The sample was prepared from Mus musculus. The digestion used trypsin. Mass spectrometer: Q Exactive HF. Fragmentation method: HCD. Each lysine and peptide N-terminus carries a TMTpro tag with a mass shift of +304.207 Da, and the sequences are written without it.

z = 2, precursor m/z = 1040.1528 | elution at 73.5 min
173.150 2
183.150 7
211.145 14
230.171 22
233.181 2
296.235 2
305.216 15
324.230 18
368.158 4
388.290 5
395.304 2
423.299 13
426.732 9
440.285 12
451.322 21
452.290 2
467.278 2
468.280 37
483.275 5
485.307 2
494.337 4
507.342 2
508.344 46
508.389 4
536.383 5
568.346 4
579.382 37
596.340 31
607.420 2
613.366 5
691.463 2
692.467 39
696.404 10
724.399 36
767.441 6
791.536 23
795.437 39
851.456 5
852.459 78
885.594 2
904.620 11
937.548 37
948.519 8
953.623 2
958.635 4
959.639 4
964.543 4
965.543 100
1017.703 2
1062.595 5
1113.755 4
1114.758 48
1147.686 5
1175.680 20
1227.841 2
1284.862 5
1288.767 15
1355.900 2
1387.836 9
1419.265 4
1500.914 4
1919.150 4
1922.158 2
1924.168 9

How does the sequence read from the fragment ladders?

The precursor appears at m/z 1040.1528 with charge 2+; its neutral mass is 2078.291 Da.

From the C-terminus, the y series, with water plus one proton (19.018) as its origin:
y1 451.322: +432.304 = K(+304.21)
y2 508.344: +57.022 = G
y3 579.382: +71.038 = A
y4 692.467: +113.085 = L/I
y5 791.536: +99.069 = V
y6 904.620: +113.084 = L/I
y7 1017.703: +113.083 = L/I
y8 1114.758: +97.055 = P
y9 1227.841: +113.083 = L/I
y10 1284.862: +57.021 = G
y11 1355.900: +71.038 = A
Difference between MH+ and the last y ion: 723.40 = an unassigned stretch

Reading the b ions from the N-terminus, with a proton (1.007) as the start:
b1 468.280: +467.273 = Y with the terminal +304.21
b2 596.340: +128.060 = Q
b3 724.399: +128.059 = Q
b4 795.437: +71.038 = A
b5 852.459: +57.022 = G
b6 965.543: +113.084 = L/I
b7 1062.595: +97.052 = P
b8 1175.680: +113.085 = L/I
b9 1288.767: +113.087 = L/I
b10 1387.836: +99.069 = V
b11 1500.914: +113.078 = L/I
From: last b ion; to: whole peptide (MH+ - H2O); difference: 560.37 = a mass that would fit K(+304.21) + Q

Calculated mass 2078.275 Da; matched peptide YQQAGLPLIVLAGK. Telling L from I takes more than these masses.

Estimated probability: 99%
Fragment annotation: 183.150 internal LP-CO, 211.145 internal LP, 305.216 intact tag, 324.230 internal LPL, 423.299 internal PLIV, 440.285 a1, 451.322 y1, 468.280 b1, 508.344 y2, 536.383 internal PLIVL, 568.346 a2, 579.382 y3, 596.340 b2, 607.420 internal PLIVLA, 692.467 y4, 696.404 a3, 724.399 b3, 767.441 a4, 791.536 y5, 795.437 b4, 852.459 b5, 904.620 y6, 937.548 a6, 948.519 b6-NH3, 965.543 b6, 1017.703 y7, 1062.595 b7, 1114.758 y8, 1147.686 a8, 1175.680 b8, 1227.841 y9, 1284.862 y10, 1288.767 b9, 1355.900 y11, 1387.836 b10, 1500.914 b11